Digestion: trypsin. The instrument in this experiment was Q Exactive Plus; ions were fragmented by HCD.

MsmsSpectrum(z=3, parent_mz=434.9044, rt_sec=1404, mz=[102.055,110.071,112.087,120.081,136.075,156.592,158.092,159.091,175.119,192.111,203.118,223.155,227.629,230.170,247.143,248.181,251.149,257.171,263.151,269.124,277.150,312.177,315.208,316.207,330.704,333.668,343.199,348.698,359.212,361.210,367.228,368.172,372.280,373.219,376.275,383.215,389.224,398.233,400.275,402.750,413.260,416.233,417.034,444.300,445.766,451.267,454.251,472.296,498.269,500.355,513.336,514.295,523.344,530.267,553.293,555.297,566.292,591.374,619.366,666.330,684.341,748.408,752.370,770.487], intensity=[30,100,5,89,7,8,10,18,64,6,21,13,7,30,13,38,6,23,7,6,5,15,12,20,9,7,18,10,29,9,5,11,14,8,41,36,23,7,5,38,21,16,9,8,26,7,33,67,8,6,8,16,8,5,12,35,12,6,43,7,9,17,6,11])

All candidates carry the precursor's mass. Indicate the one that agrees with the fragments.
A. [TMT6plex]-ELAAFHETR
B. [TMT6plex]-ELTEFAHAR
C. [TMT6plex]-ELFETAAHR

Option C. b and y ions matched to peaks: 3 for A, 7 for B and 13 for C.

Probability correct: 0.99
Interpreted peaks: y1+ = 175.119, y2+ = 312.177, y2++ = 156.592, y3+ = 383.215, y3++ = 192.111, y4+ = 454.251, y4++ = 227.629, y5+ = 555.297, y6+ = 684.341, b1+ = 359.212, b2+ = 472.296, b3+ = 619.366, b4+ = 748.408, y1-NH3+ = 158.092, y6-H2O+ = 666.330, y6-H2O++ = 333.668, a2+ = 444.300, a3+ = 591.374, imm. E = 102.055, imm. H = 110.071, imm. R-NH3 = 112.087, imm. F = 120.081, whole tag = 230.170